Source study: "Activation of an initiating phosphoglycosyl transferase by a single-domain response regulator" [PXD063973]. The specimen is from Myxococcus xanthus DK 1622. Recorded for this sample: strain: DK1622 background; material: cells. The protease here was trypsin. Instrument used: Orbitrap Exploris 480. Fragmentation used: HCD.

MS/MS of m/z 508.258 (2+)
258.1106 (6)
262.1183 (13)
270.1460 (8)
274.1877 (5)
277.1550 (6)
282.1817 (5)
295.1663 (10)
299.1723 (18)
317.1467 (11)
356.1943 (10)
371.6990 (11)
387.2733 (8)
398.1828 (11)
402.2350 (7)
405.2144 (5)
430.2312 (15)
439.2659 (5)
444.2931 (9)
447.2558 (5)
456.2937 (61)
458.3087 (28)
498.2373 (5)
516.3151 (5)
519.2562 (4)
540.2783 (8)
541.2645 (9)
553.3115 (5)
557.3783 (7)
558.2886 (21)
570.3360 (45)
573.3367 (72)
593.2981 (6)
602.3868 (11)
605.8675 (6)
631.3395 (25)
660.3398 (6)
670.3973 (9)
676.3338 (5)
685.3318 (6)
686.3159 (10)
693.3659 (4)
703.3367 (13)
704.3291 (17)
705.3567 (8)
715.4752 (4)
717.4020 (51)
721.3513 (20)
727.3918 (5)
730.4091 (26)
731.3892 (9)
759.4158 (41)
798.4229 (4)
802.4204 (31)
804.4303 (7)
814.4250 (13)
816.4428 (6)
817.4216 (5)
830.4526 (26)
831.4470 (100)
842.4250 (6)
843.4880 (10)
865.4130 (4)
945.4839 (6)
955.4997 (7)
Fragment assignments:
m/z 295.1663: y2+
m/z 317.1467: b3+
m/z 430.2312: b4+
m/z 558.2886: b5+
m/z 721.3513: b6+
m/z 277.1550: y2-H2O+
m/z 540.2783: b5-H2O+
m/z 541.2645: b5-NH3+
m/z 703.3367: b6-H2O+
m/z 704.3291: b6-NH3+
m/z 402.2350: a4+
Likeliest peptide: TTNLQYIY [weak, 55%]